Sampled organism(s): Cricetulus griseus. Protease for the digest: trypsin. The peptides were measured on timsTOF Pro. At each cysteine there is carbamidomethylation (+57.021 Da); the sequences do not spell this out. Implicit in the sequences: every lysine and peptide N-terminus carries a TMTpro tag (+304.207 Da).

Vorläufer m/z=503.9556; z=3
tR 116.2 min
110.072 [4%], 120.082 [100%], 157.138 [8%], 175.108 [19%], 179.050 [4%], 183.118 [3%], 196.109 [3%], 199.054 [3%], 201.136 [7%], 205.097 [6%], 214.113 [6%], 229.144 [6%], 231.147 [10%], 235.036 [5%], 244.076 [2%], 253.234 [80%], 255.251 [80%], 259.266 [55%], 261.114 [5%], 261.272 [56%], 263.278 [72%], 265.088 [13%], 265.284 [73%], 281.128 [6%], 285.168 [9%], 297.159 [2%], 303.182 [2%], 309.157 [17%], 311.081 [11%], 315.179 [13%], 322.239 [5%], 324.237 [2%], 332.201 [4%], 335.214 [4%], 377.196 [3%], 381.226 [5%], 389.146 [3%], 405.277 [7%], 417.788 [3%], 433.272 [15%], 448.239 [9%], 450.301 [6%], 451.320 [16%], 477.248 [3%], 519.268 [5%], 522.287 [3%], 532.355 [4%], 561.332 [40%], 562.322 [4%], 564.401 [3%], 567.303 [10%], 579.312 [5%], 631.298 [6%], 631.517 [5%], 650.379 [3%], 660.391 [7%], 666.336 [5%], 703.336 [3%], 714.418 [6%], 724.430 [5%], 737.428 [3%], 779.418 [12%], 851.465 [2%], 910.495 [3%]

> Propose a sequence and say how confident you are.
QQVALFAAAMR
Chance of being right: 99%

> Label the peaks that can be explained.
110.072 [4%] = none, 120.082 [100%] = F immonium, 157.138 [8%] = none, 175.108 [19%] = none, 179.050 [4%] = none, 183.118 [3%] = none, 196.109 [3%] = none, 199.054 [3%] = none, 201.136 [7%] = none, 205.097 [6%] = none, 214.113 [6%] = none, 229.144 [6%] = none, 231.147 [10%] = none, 235.036 [5%] = none, 244.076 [2%] = none, 253.234 [80%] = none, 255.251 [80%] = none, 259.266 [55%] = none, 261.114 [5%] = none, 261.272 [56%] = none, 263.278 [72%] = none, 265.088 [13%] = none, 265.284 [73%] = none, 281.128 [6%] = none, 285.168 [9%] = none, 297.159 [2%] = none, 303.182 [2%] = none, 309.157 [17%] = none, 311.081 [11%] = none, 315.179 [13%] = none, 322.239 [5%] = none, 324.237 [2%] = none, 332.201 [4%] = none, 335.214 [4%] = none, 377.196 [3%] = y3, 381.226 [5%] = none, 389.146 [3%] = none, 405.277 [7%] = a1, 417.788 [3%] = none, 433.272 [15%] = b1, 448.239 [9%] = y4, 450.301 [6%] = none, 451.320 [16%] = none, 477.248 [3%] = none, 519.268 [5%] = y5, 522.287 [3%] = none, 532.355 [4%] = none, 561.332 [40%] = b2, 562.322 [4%] = none, 564.401 [3%] = none, 567.303 [10%] = none, 579.312 [5%] = none, 631.298 [6%] = none, 631.517 [5%] = none, 650.379 [3%] = none, 660.391 [7%] = b3, 666.336 [5%] = y6, 703.336 [3%] = none, 714.418 [6%] = b4-NH3, 724.430 [5%] = none, 737.428 [3%] = none, 779.418 [12%] = y7, 851.465 [2%] = none, 910.495 [3%] = none

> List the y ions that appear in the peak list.
y3, y4, y5, y6 and y7.